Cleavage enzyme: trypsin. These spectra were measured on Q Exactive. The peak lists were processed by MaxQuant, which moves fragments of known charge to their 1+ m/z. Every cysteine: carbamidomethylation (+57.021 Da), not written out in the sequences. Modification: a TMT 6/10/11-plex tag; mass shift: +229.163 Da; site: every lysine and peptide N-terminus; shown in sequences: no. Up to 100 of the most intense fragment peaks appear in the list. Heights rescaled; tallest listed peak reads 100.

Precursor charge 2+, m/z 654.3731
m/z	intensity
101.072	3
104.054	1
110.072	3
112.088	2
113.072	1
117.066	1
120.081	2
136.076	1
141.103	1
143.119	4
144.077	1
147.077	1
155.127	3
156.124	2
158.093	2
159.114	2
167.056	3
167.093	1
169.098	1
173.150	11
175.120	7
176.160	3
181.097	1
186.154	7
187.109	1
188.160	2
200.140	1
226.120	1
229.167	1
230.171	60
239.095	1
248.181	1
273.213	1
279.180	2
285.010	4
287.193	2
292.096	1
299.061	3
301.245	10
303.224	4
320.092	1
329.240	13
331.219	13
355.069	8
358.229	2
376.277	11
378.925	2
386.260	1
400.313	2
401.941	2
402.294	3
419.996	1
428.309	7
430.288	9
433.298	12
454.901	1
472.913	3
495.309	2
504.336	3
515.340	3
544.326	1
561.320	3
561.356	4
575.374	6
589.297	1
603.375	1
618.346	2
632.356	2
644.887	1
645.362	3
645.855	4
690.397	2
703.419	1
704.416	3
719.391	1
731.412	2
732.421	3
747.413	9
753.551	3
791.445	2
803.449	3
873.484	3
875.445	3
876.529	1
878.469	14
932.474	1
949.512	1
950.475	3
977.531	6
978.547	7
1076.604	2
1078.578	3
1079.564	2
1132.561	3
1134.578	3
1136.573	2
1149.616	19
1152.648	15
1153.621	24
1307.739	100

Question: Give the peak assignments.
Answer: 376.277 y1 | 433.298 y2 | 561.356 y3 | 690.397 y4 | 747.413 y5 | 878.469 y6 | 977.531 y7 | 331.219 b1 | 430.288 b2 | 561.320 b3 | 618.346 b4 | 875.445 b6 | 932.474 b7 | 544.326 y3-NH3 | 303.224 a1 | 402.294 a2 | 645.362 parent-H2O++ | 645.855 parent-NH3++ | 1307.739 parent | 101.072 imm(Q) | 104.054 imm(M) | 230.171 whole tag

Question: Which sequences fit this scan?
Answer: TVMGEQGK - 0.99